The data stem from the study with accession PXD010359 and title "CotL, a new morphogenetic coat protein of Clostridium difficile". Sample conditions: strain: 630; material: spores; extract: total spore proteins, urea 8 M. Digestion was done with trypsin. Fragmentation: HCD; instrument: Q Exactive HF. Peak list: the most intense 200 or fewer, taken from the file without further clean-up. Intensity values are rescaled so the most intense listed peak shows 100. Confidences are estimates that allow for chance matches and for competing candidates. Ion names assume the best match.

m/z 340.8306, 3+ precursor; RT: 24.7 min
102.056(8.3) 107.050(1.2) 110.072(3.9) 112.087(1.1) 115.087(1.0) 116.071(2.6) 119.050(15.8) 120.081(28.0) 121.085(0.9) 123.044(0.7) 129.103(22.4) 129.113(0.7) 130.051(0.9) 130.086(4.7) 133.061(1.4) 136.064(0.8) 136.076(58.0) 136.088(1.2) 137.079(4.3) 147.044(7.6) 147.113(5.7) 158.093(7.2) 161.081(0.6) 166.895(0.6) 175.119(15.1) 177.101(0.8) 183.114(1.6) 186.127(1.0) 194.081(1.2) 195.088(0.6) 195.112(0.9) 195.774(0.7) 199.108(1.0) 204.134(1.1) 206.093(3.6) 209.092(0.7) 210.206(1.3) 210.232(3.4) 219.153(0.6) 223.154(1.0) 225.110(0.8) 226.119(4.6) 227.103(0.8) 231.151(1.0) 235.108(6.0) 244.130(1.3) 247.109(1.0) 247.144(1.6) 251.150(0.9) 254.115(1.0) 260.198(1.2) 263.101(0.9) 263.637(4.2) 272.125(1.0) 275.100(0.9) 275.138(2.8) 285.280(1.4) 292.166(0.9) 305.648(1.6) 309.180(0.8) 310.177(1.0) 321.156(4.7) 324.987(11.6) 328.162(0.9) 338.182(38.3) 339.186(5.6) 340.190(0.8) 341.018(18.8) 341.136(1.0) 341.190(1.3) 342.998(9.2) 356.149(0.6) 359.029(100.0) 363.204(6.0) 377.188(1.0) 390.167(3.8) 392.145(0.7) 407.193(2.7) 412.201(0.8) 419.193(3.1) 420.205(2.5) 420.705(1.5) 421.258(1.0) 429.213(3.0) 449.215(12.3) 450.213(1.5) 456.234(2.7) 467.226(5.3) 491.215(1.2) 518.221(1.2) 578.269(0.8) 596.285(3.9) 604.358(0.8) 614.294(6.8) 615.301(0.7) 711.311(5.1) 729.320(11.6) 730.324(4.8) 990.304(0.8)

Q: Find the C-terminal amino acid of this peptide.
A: R (arginine).

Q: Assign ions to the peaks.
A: y(1) = 175.119 | y(2) = 338.182 | y(3) = 467.226 | y(4) = 614.294 | y(5) = 729.320 | y(6)++ = 429.213 | b(2) = 292.166 | b(3) = 407.193 | y(1)-NH3 = 158.093 | y(2)-NH3 = 321.156 | y(2)-NH3++ = 161.081 | y(3)-H2O = 449.215 | y(3)-H2O++ = 225.110 | y(4)-H2O = 596.285 | y(5)-H2O = 711.311 | y(6)-H2O++ = 420.205 | b(2)-NH3 = 275.138 | b(3)-NH3 = 390.167 | DF-CO internal = 235.108 | KD internal = 244.130 | DF internal = 263.101 | DFE internal = 392.145 | Imm-E = 102.056 | Imm-R-NH3 = 112.087 | Imm-F = 120.081 | Imm-R = 129.113 | Imm-Y = 136.076 | Imm-F isotope = 121.085 | Imm-Y isotope = 137.079 | y(2) isotope = 339.186 | y(2) 2nd isotope = 340.190 | y(6)-H2O++ isotope = 420.705 | y(4) isotope = 615.301 | y(5) isotope = 730.324

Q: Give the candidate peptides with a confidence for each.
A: YKDFEYR (confident)

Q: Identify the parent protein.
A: Lipoprotein (CD630_34640, Q180W3), residues 189 to 195.